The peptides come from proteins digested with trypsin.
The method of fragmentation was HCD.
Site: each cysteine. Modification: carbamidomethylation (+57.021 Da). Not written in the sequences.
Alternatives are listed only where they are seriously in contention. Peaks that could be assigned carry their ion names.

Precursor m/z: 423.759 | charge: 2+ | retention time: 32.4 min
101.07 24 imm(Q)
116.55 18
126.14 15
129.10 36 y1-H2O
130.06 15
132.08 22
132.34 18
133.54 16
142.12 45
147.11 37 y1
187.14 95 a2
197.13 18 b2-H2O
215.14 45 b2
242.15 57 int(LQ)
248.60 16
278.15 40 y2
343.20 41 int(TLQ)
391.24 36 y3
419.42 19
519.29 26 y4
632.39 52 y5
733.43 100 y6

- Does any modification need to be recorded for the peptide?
  No.

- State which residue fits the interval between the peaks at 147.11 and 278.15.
  Gap of 131.04 observed, consistent with residue mass 131.04 for methionine (M).

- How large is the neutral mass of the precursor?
  845.503 Da, i.e. (m/z − 1.00728) × 2.

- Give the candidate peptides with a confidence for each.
  #1 ITLQLMK - confident

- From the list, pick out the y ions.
  y1, y2, y3, y4, y5 and y6.